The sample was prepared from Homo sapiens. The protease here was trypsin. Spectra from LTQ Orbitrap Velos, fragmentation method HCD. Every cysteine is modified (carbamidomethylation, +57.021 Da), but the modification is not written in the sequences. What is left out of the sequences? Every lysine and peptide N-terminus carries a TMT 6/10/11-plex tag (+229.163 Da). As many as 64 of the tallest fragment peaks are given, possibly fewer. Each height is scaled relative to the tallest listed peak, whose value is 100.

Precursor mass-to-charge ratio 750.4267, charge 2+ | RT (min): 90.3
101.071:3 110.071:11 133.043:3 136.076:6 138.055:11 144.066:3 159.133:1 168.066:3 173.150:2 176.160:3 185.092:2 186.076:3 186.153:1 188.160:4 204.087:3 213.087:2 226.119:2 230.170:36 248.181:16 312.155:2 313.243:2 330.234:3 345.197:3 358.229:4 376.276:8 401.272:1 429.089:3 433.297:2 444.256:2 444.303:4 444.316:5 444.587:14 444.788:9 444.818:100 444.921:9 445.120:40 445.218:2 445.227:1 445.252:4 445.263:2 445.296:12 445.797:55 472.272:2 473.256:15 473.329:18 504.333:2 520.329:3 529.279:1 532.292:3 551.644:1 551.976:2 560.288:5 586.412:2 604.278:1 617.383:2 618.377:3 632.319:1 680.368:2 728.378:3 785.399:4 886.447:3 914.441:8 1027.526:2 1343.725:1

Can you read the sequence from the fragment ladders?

The precursor has m/z 750.4267 and charge 2+, which gives a neutral mass of 1498.839 Da.

y ions: C-terminus first, starting mass water plus a proton (19.018):
y1 376.276: +357.258 = K(+229.16)
y2 473.329: +97.053 = P
y3 586.412: +113.083 = L/I
Last y -> MH+ (whole peptide): 913.43 = an open gap

b series, read from the N-terminus, beginning at a proton (1.007):
b1 358.229: +357.222 = Q with the terminal +229.16
b2 473.256: +115.027 = D
b3 560.288: +87.032 = S
b5 728.378: +168.090 = a gap that may be A + P (this step gives no order)
b6 785.399: +57.021 = G
b7 914.441: +129.042 = E
b8 1027.526: +113.085 = L/I
Last b -> MH+ - H2O (whole peptide): 454.31 = a gap that may be K(+229.16) + P (this step gives no order)

The steps fix QDS[168.090 Da]GELPK, where a mass stands for residues that they leave open. L = Leu or Ile.

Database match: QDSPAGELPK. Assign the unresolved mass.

Gap 168.090 -> PA (168.090)
The whole peptide comes to 1498.840 Da, against 1498.839 measured.

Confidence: confident, 99%
Ions assigned: 230.170 is whole tag | 473.329 is y2+ | 473.256 is b2+ | 376.276 is y1+ | 914.441 is b7+ | 560.288 is b3+ | 358.229 is b1+ | 785.399 is b6+ | 330.234 is a1+ | 886.447 is a7+ | 101.071 is immonium Q | 728.378 is b5+ | 532.292 is a3+ | 586.412 is y3+ | 1027.526 is b8+ | 445.263 is a2+